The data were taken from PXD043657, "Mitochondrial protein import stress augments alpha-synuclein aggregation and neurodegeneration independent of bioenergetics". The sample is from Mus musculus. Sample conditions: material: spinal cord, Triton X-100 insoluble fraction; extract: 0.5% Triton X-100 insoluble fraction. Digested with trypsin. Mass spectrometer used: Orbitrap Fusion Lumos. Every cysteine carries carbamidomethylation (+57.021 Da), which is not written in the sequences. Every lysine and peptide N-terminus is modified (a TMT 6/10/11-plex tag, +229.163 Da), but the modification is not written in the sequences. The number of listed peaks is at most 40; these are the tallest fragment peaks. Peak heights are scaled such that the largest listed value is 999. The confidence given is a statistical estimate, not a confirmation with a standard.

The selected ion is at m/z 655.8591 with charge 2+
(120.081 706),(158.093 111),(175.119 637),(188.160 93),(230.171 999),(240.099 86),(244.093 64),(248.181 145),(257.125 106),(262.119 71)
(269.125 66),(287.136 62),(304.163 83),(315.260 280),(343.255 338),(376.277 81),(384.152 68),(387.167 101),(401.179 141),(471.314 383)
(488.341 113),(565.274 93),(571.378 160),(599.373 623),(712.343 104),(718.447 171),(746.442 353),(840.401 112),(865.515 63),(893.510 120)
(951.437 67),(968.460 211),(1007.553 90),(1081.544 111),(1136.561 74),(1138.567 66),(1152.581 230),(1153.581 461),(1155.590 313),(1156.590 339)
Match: LQQFFNER
Certainty: secure
Theoretical neutral mass: 1309.6982 Da; Share of listed intensity explained: 72%; Cleavages seen: 7 of 7; Protein's organism: Mus musculus; Order not shown by the fragments: none
Peak annotations:
m/z 120.08: imm(F)
m/z 158.09: y1-NH3
m/z 175.12: y1
m/z 230.17: cleaved tag
m/z 244.09: int NE
m/z 257.13: int QQ
m/z 262.12: int FN
m/z 287.14: y2-NH3
m/z 304.16: y2
m/z 315.26: a1
m/z 343.26: b1
m/z 401.18: y3-NH3
m/z 471.31: b2
m/z 565.27: y4
m/z 571.38: a3
m/z 599.37: b3
m/z 712.34: y5
m/z 718.45: a4
m/z 746.44: b4
m/z 840.40: y6
m/z 865.52: a5
m/z 893.51: b5
m/z 951.44: y7-NH3
m/z 968.46: y7
m/z 1007.55: b6